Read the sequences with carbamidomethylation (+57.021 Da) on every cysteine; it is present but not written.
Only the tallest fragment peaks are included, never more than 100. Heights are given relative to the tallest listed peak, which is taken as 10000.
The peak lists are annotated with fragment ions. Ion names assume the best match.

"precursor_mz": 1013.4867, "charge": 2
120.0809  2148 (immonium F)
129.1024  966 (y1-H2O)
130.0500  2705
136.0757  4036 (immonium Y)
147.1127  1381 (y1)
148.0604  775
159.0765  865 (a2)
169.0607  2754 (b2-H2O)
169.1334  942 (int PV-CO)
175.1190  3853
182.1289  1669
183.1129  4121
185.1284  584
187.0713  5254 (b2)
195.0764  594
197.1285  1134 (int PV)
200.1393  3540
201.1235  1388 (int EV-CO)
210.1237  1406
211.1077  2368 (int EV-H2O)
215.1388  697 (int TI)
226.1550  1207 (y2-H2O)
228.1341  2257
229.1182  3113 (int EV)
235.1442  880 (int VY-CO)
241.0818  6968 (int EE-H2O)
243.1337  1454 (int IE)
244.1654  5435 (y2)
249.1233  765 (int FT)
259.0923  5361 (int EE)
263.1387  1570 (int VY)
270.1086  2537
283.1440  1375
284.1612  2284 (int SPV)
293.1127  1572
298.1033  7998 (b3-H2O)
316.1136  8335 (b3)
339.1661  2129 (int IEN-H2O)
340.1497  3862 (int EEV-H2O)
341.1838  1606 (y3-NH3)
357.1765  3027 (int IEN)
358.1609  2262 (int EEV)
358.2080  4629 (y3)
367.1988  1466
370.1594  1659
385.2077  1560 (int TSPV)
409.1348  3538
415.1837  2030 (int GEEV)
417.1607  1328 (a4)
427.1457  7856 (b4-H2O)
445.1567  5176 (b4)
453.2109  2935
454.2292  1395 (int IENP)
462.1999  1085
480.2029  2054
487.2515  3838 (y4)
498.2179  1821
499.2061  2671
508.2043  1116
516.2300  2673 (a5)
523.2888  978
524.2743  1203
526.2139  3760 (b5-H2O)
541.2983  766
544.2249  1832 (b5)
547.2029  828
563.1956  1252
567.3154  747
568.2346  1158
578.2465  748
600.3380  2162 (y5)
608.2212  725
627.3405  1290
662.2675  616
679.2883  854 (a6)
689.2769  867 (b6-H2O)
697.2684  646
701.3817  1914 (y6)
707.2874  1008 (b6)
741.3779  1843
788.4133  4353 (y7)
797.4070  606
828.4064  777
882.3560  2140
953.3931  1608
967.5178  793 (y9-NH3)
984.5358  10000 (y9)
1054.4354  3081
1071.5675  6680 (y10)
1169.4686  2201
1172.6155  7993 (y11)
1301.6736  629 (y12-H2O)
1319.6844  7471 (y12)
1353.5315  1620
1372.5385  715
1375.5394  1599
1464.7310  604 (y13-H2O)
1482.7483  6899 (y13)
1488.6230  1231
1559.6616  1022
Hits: {"EGEEVYFTSPVSTIENPK": 0.99}
Modifications: none
Chemical formula: C90H136N20O33
Mass error: +0.5 ppm
Explained intensity: 70%
Bonds covered: 15 of 17
Measured neutral mass: 2024.959 Da
Residues whose order the peaks leave open: E1-G2, P10-V11

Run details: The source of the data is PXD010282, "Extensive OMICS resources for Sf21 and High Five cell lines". Species in the dataset: Spodoptera frugiperda and Trichoplusia ni. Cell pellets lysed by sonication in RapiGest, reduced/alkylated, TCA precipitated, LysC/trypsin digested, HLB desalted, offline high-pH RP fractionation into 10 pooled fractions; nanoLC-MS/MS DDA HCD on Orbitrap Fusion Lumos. The sample: strain: Sf21; material: cells; extract: tryptic peptides, high pH reversed-phase prefractionated; method: MaxQuant Andromeda peak list, HCD FTMS. enzyme=trypsin. Fragment m/z values are singly charged equivalents where a charge could be assigned, and as recorded otherwise.